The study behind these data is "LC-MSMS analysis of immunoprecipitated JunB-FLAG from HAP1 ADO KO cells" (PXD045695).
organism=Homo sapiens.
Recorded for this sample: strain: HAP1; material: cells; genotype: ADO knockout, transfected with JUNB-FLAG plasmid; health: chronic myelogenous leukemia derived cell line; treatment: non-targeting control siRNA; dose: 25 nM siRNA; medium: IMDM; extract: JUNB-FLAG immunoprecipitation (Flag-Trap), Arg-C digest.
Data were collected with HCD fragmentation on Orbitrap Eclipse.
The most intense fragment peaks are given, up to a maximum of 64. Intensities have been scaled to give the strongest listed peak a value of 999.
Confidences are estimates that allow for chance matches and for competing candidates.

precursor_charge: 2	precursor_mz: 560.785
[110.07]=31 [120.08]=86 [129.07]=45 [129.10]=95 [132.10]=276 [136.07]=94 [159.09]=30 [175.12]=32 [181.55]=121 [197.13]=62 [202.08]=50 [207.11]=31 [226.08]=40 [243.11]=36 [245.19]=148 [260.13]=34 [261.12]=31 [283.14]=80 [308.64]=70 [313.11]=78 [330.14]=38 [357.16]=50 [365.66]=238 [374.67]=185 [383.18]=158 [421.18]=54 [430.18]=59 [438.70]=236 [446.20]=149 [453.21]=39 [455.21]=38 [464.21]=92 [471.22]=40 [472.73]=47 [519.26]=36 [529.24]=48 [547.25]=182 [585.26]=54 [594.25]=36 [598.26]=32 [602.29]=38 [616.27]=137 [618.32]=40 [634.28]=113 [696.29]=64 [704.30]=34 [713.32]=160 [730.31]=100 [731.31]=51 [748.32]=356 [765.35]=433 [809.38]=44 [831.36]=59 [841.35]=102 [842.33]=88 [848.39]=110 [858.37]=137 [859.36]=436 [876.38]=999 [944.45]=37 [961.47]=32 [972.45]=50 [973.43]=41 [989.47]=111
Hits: {"YPGQTSNQII": "likely, 80%", "PYGQTSNQII": "unlikely, 20%"}
Ions assigned, assuming the first: b8 876.38, b8-NH3 859.36, b7 748.32, y1 132.10, b5 547.25, b4 446.20, y2 245.19, b8-H2O 858.37, b6-H2O 616.27, b6 634.28, b9 989.47, a8 848.39, b7-H2O 730.31, imm Y 136.07, int. PGQ 283.14, int. PGQTSN 585.26, int. SN 202.08, b5-H2O 529.24, int. SNQ 330.14, int. NQ 243.11, a9 961.47, b2 261.12